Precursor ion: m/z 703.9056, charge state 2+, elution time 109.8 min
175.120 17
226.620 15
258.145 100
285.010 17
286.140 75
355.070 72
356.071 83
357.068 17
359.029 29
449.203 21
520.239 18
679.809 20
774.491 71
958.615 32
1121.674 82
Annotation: 258.145 (a2) | 1121.674 (y9) | 286.140 (b2) | 774.491 (y6) | 958.615 (y8) | 449.203 (b3) | 520.239 (b4) | 175.120 (y1)
Possible sequences: {"[+57.0215]-DLYALYPLLIR": "medium, 70%"}
Neutral mass: 1405.797 Da

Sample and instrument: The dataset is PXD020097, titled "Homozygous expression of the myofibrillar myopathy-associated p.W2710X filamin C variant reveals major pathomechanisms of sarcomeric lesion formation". Sample source (organism): Mus musculus. Sample details: material: soleus muscle fiber sarcoplasm, laser-microdissected; extract: tryptic digest. The peptides result from digestion with trypsin. Instrument for these spectra: Q Exactive.